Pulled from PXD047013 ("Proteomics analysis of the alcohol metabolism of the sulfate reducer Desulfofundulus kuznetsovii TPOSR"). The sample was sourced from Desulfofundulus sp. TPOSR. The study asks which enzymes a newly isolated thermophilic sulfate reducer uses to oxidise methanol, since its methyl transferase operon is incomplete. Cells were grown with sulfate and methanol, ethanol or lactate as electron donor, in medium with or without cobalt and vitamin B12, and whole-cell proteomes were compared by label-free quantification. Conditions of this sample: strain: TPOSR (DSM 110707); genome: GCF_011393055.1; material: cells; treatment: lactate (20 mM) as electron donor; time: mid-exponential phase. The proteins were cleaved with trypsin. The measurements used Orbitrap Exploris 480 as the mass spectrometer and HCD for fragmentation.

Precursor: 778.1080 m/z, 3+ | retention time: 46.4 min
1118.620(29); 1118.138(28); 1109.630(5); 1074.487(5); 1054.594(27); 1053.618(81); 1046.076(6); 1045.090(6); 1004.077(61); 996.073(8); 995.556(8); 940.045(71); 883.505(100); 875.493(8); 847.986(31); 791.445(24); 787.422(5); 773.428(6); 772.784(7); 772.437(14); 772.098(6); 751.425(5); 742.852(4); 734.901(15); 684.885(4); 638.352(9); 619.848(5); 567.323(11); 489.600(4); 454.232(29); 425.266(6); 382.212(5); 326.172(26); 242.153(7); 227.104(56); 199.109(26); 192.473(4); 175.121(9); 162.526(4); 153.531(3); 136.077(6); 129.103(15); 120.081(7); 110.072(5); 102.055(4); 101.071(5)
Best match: PEVQIAILTERINSLTEHLR 99%
PTMs: none
Theoretical neutral mass: 2331.2910 Da
Precursor mass error: +4.8 ppm
Intensity explained: 80%
Backbone bonds with an ion: 11 of 19
Neutral mass: 2331.302 Da
Assigned peaks: 101.07 = Imm-Q, 102.06 = Imm-E, 110.07 = Imm-H, 175.12 = y1, 199.11 = a2, 227.10 = b2, 242.15 = internal QI, 326.17 = b3, 425.27 = y3, 454.23 = b4, 567.32 = b5, 619.85 = y10^2+, 638.35 = b6, 734.90 = y12^2+, 772.10 = parent-18^3+, 772.44 = parent-17^3+, 791.45 = y13^2+, 847.99 = y14^2+, 883.51 = y15^2+, 940.05 = y16^2+, 995.56 = y17-17^2+, 1004.08 = y17^2+, 1045.09 = y18-17^2+, 1053.62 = y18^2+, 1109.63 = y19-17^2+, 1118.14 = y19^2+